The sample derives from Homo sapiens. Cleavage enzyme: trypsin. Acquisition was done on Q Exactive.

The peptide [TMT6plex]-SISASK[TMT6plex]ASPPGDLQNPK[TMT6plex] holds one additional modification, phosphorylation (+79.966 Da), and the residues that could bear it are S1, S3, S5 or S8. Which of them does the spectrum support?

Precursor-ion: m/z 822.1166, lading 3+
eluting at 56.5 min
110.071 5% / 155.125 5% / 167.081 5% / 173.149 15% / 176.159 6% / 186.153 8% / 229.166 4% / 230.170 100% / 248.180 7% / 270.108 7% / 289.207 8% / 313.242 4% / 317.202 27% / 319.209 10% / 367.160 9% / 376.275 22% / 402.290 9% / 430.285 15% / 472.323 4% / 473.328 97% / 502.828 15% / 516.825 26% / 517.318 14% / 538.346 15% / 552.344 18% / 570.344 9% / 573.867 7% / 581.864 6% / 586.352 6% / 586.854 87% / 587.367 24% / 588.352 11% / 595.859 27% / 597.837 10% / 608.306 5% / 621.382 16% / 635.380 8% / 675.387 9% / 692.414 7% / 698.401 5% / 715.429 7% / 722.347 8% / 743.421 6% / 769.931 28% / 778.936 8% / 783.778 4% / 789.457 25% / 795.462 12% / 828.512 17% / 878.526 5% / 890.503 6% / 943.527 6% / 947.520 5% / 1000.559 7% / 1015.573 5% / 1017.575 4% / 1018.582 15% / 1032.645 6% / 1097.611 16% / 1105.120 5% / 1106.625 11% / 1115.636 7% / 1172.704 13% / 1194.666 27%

b6 2+ at 516.825, b7 2+ at 552.344 and b5 at 675.387 can be explained by S8 but not by S5. b6 2+ at 516.825, b3 at 517.318 and b7 2+ at 552.344: consistent with S8, not with S3. Putting the modification on S8 matches b1 at 317.202, b6 2+ at 516.825 and b7 2+ at 552.344; putting it on S1 does not. S8 bears the modification, and the peptide is [TMT6plex]-SISASK[TMT6plex]AS[Phospho]PPGDLQNPK[TMT6plex].

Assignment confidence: very strong, 99%
Matched peaks:
ion	m/z
cleaved tag	230.170
int. PGD	270.108
a1	289.207
b1	317.202
int. PPGD	367.160
y1	376.275
a2	402.290
b2	430.285
y2	473.328
b6 2+	516.825
b3	517.318
b7 2+	552.344
b4-H2O	570.344
b8-H3PO4 2+	586.854
y3	587.367
b4	588.352
y9 2+	597.837
int. PPGDLQ	608.306
b9-H3PO4 2+	635.380
b5	675.387
y4-NH3	698.401
y4	715.429
b12-H3PO4 2+	769.931
parent-H3PO4 3+	789.457
y5	828.512
b14-H3PO4 2+	890.503
b15-H3PO4 2+	947.520
y7	1000.559
b6	1032.645
y8	1097.611
b8-H3PO4	1172.704
y9	1194.666